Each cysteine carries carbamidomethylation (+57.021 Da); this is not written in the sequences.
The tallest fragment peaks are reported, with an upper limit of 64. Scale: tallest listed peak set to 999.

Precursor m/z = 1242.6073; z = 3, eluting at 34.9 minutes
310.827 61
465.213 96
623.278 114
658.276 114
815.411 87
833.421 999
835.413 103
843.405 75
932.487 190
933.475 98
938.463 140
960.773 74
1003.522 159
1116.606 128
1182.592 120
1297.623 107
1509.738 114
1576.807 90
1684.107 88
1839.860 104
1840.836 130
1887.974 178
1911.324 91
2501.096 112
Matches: {"RYSTTITDLMNVNAMGAPDVSSGDILAVPLSACASK": 0.90}
Chemical formula: C157H261N43O55S3; Theoretical neutral mass: 3724.8110 Da; Intensity explained: 63%; Neutral mass: 3724.800 Da; Stretches of unproven order: R1-D8, L9-M10, N11-N13, A14-A17, P18-I25, P29-L30, S31-A32, C33-K36
Fragment matches: 465.213 (y4), 623.278 (y6), 833.421 (y8), 932.487 (y9), 1003.522 (y10), 1116.606 (y11), 938.463 (b8), 1182.592 (b10), 1509.738 (b13), 1839.860 (b17), 815.411 (y8-H2O)

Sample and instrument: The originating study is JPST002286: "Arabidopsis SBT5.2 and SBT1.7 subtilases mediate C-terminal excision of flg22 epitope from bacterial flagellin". Experimental condition: organism: Arabidopsis thaliana; strain: Columbia; material: native 2D gel piece of submerged culture medium; genotype: wild type; medium: B5 liquid medium with 1% sucrose; extract: in-gel Lys-C/trypsin digest. Enzyme: trypsin. For these measurements the instrument was Q Exactive and fragmentation was done by HCD.